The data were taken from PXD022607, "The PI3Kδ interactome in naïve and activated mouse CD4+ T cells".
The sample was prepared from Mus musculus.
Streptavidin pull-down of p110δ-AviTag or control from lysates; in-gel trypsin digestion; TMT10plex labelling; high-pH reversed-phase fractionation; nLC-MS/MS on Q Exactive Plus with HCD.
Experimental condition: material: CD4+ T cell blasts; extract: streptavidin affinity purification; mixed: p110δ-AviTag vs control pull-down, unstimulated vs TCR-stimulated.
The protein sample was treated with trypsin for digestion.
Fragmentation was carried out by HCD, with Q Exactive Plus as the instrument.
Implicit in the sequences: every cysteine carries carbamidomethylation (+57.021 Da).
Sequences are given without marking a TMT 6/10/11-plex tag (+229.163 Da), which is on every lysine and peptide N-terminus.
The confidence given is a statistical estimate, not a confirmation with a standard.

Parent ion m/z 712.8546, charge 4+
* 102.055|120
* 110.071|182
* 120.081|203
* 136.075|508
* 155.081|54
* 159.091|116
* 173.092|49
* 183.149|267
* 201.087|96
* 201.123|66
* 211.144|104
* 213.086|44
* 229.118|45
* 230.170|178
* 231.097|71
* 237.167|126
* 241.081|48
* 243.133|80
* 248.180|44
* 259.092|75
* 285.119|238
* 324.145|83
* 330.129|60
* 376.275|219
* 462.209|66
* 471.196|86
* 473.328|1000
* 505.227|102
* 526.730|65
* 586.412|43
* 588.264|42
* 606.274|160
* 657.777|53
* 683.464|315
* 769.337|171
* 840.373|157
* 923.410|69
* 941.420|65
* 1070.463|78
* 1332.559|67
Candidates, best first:
- CDTYATEFDLEAEEYVPLPK - 0.99
Elemental formula: C123[13C]8H196N24[15N]2O42S
Precursor mass error: -1.3 ppm
Intensity explained: 83%
Cleavages seen: 11 of 19
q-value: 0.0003
Taxon: Mus musculus
Precursor neutral mass: 2847.389 Da
Stretches of unproven order: C1-D2, F8-D9, L10-V16
Fragment annotation:
* 102.055|120 (imm. E)
* 110.071|182 (none)
* 120.081|203 (imm. F)
* 136.075|508 (imm. Y)
* 155.081|54 (internal AT-H2O)
* 159.091|116 (none)
* 173.092|49 (internal AT)
* 183.149|267 (internal PL-CO)
* 201.087|96 (internal EA)
* 201.123|66 (internal DL-CO)
* 211.144|104 (internal PL)
* 213.086|44 (internal TE-H2O)
* 229.118|45 (internal DL)
* 230.170|178 (cleaved tag)
* 231.097|71 (internal TE)
* 237.167|126 (y2++)
* 241.081|48 (internal EE-H2O)
* 243.133|80 (internal LE)
* 248.180|44 (none)
* 259.092|75 (internal EE)
* 285.119|238 (none)
* 324.145|83 (none)
* 330.129|60 (internal EAE)
* 376.275|219 (y1)
* 462.209|66 (none)
* 471.196|86 (none)
* 473.328|1000 (y2)
* 505.227|102 (b2)
* 526.730|65 (none)
* 586.412|43 (y3)
* 588.264|42 (b3-H2O)
* 606.274|160 (b3)
* 657.777|53 (none)
* 683.464|315 (y4)
* 769.337|171 (b4)
* 840.373|157 (b5)
* 923.410|69 (b6-H2O)
* 941.420|65 (b6)
* 1070.463|78 (b7)
* 1332.559|67 (b9)